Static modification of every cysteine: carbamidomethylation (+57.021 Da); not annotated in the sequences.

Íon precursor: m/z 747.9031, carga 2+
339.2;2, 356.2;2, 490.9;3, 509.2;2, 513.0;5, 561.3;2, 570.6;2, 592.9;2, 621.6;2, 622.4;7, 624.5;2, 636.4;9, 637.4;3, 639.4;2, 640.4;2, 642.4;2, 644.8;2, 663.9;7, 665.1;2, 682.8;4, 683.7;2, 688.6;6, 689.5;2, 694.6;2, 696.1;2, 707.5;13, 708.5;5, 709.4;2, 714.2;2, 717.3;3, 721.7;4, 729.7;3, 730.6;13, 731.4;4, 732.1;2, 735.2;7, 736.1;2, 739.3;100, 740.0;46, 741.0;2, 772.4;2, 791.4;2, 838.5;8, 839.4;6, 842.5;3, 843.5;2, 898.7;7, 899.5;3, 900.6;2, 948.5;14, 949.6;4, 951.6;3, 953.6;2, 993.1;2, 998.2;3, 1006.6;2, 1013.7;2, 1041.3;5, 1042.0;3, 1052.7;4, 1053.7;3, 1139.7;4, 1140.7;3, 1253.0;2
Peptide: QNLSTLMAPTYKK, probability 99%
Modified residues: none | Molecular formula: C66H111N17O20S | Monoisotopic mass: 1493.7912 Da | Mass error: +0.3 ppm | Matched intensity: 44% | Cleavages seen: 6 of 12 | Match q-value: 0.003 | From protein: Methylcytosine dioxygenase TET2 (TET2, Q6N021) | Location: 1327-1339 | Measured neutral mass: 1493.792 Da | Termini: one end was not made by the enzyme
Assigned peaks:
* 739.3 = prec-H2O++
* 707.5 = y6+
* 636.4 = y5+
* 838.5 = y7+
* 708.5 = y6+ isotope
* 1139.7 = y10+
* 1052.7 = y9+
* 637.4 = y5+ isotope
* 1140.7 = y10+ isotope
* 951.6 = y8+
* 842.5 = b8-NH3+
* 1053.7 = y9+ isotope
* 356.2 = b3+
* 339.2 = b3-NH3+
* 843.5 = b8-NH3+ isotope
* 639.4 = b6-H2O+

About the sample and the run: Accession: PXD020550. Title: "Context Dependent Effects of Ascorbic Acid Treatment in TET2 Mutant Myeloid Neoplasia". Source species: Homo sapiens. TET2 band excised from SDS-PAGE gel, destained, in-gel digested; LC-MS/MS on LTQ Orbitrap Elite; searched in Proteome Discoverer for lysine acetylation, label-free quantification of peptide peak areas. Proteolysis was carried out with trypsin. Spectra were recorded on LTQ Orbitrap Elite using CID fragmentation. Fragment m/z values are accurate only to about 0.5.